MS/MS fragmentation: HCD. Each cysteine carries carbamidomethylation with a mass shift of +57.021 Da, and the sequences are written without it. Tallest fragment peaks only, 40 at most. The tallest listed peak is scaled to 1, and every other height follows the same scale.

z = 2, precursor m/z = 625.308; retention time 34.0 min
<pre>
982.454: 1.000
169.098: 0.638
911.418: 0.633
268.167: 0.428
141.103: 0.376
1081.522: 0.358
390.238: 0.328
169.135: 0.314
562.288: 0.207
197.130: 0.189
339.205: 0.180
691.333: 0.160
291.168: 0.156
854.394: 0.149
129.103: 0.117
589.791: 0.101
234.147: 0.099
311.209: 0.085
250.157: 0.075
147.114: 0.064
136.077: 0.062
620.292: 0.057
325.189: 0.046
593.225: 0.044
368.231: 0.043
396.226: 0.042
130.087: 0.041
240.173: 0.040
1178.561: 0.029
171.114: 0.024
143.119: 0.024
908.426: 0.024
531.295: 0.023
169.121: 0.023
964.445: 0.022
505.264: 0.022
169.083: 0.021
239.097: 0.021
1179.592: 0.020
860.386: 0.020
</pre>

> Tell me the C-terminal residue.
K (lysine).

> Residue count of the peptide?
13 residues in total.

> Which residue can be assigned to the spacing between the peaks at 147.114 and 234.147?
The gap is 87.033, which matches serine (S), residue mass 87.032.

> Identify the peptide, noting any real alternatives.
APVAGYEGDVGSK [confident]

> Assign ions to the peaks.
147.114 → y1
234.147 → y2
291.168 → y3
390.238 → y4
505.264 → y5
562.288 → y6
691.333 → y7
854.394 → y8
911.418 → y9
982.454 → y10
1081.522 → y11
589.791 → y12(2+)
169.098 → b2
268.167 → b3
339.205 → b4
396.226 → b5
860.386 → b9
129.103 → y1-H2O
130.087 → y1-NH3
964.445 → y10-H2O
250.157 → b3-H2O
141.103 → a2
240.173 → a3
311.209 → a4
368.231 → a5
143.119 → VA-CO internal
169.135 → PV-CO internal
171.114 → VA internal
197.130 → PV internal
325.189 → PVAG internal
136.077 → imm. Y

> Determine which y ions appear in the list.
y1, y2, y3, y4, y5, y6, y7, y8, y9, y10, y11 and y12.

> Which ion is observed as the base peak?
m/z 982.454 is identified as y10, representing the last 10 residues (AGYEGDVGSK), charge 1+.

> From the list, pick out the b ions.
b2, b3, b4, b5 and b9.